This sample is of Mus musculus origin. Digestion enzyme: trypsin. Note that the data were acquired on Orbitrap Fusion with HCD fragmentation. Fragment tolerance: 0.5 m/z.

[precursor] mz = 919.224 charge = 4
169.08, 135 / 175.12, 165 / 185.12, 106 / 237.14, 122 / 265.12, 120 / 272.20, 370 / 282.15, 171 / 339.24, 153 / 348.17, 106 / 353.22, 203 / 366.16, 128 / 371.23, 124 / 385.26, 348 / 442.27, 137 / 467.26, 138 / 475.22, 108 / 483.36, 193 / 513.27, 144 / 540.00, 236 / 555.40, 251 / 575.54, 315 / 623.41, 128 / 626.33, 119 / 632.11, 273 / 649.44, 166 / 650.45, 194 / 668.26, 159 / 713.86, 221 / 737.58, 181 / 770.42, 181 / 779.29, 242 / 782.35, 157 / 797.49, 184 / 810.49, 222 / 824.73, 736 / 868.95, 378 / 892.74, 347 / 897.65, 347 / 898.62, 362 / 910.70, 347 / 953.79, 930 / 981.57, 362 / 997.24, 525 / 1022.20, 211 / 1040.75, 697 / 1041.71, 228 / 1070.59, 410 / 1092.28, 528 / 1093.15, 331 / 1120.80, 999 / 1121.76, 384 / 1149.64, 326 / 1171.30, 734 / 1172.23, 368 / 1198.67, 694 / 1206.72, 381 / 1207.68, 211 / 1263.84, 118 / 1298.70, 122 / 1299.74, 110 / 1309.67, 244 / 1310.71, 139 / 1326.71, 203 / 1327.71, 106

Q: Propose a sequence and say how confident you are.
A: LAPLQQSATAPALATGCSSGSNPQIQHFSPTVAPAVR
How sure: 99%
Next best: none found

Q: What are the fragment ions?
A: 175.12 y1 +R, 442.27 y4 +PAV, 513.27 y5 +A, 810.49 y8 +PTV, 897.65 y9 +S, 1309.67 y12 +QHF, 824.73 y15^2 +PQI, 953.79 y18^2 +GSN, 997.24 y19^2 +S, 1040.75 y20^2 +S, 1092.28 y21^2 +C, 1120.80 y22^2 +G, 1171.30 y23^2 +T, 1206.72 y24^2 +A, 1298.70 y26^2 +AL, 898.62 y27^3 +P, 185.12 b2 +LA, 282.15 b3 +P, 910.70 b9, 981.57 b10 +A, 540.00 b11^2 +P, 1149.64 b12 +A, 632.11 b13^2 +L, 623.41 a6, 1310.71 y12 M+1

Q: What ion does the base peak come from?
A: Peak m/z 1120.80 -> y22^2: the last 22 residues (GCSSGSNPQIQHFSPTVAPAVR), charge 2+.

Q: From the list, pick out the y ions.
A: y1, y4, y5, y8, y9, y12, y15, y18, y19, y20, y21, y22, y23, y24, y26 and y27.

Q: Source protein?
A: Protein Daple (Ccdc88c, Q6VGS5), residues 1883 to 1919 (other genes whose proteins hold it: 1).

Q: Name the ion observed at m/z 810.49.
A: The identity of the m/z 810.49 peak is y8: the last 8 residues (PTVAPAVR), charge 1+.